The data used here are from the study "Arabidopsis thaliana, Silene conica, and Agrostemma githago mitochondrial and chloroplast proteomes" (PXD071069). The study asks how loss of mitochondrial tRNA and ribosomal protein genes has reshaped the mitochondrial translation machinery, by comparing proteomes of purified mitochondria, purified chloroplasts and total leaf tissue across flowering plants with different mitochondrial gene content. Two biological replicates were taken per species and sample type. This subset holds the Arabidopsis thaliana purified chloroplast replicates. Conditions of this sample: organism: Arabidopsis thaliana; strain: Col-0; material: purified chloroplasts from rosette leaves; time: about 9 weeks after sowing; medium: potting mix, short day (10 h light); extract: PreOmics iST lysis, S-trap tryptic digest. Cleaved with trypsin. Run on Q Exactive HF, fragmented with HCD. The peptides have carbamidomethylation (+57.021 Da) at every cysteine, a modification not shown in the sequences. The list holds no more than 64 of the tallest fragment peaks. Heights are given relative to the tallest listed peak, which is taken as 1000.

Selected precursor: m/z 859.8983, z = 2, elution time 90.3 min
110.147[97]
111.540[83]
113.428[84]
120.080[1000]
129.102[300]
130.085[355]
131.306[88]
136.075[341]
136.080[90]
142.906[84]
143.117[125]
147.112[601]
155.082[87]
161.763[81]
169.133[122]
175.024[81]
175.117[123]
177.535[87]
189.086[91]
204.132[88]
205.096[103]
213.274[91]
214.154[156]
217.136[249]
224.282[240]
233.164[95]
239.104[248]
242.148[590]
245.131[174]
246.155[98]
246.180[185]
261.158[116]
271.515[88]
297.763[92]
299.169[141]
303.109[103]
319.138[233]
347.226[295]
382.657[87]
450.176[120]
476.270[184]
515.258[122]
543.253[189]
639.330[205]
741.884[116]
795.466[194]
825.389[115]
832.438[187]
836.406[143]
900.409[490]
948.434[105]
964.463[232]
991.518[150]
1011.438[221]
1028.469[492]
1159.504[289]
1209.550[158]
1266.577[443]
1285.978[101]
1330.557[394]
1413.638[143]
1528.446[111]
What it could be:
  AGIFGNMQNM(ox)YETVK, probability 99%
Mods: oxidation on M10
Calculated mass: 1717.7804 Da
Share of listed intensity explained: 67%
Backbone bonds with an ion: 10 of 14
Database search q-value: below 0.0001
Observed mass: 1717.782 Da
Marked peaks: 120.080 imm F | 129.102 y1-H2O | 130.085 y1-NH3 | 136.075 imm Y | 147.112 y1 | 205.096 internal FG | 214.154 a3 | 233.164 internal IF-CO | 242.148 b3 | 246.180 y2 | 261.158 internal IF | 303.109 internal GNM | 319.138 internal FGN | 347.226 y3 | 450.176 internal FGNM | 476.270 y4 | 543.253 b6-NH3 | 639.330 y5 | 836.406 y7-CH4SO | 900.409 y7 | 964.463 y8-CH4SO | 1011.438 y8-NH3 | 1028.469 y8 | 1159.504 y9 | 1209.550 y10-CH4SO | 1266.577 y11-CH4SO | 1330.557 y11 | 1413.638 y12-CH4SO